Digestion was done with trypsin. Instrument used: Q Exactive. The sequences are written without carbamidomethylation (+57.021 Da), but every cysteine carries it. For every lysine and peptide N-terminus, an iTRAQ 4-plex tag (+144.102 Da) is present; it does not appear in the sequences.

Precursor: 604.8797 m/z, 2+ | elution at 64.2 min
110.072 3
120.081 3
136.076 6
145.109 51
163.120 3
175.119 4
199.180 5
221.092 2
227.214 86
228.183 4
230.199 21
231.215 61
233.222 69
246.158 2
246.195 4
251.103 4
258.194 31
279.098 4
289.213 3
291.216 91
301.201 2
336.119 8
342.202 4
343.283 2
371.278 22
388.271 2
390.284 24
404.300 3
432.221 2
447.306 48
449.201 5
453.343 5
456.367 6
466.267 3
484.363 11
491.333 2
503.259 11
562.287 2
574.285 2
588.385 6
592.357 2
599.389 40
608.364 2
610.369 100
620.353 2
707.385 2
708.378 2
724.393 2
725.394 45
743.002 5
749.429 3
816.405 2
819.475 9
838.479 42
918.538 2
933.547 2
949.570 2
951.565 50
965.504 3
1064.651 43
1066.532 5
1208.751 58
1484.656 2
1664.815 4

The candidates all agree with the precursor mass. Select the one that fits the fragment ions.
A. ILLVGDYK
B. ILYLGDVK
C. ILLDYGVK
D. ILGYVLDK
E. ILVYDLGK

ILLDYGVK, choice C.

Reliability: very high
Explained peaks: [(291.216, "y1"), (390.284, "y2"), (447.306, "y3"), (610.369, "y4"), (725.394, "y5"), (838.479, "y6"), (951.565, "y7"), (258.194, "b1"), (371.278, "b2"), (484.363, "b3"), (599.389, "b4"), (819.475, "b6"), (918.538, "b7"), (592.357, "y4-H2O"), (707.385, "y5-H2O"), (933.547, "y7-H2O"), (230.199, "a1"), (343.283, "a2"), (456.367, "a3"), (1208.751, "prec"), (221.092, "YG internal"), (251.103, "DY-CO internal"), (279.098, "DY internal"), (336.119, "DYG internal"), (342.202, "LLD internal"), (449.201, "LDYG internal"), (136.076, "immonium Y"), (145.109, "cleaved tag")]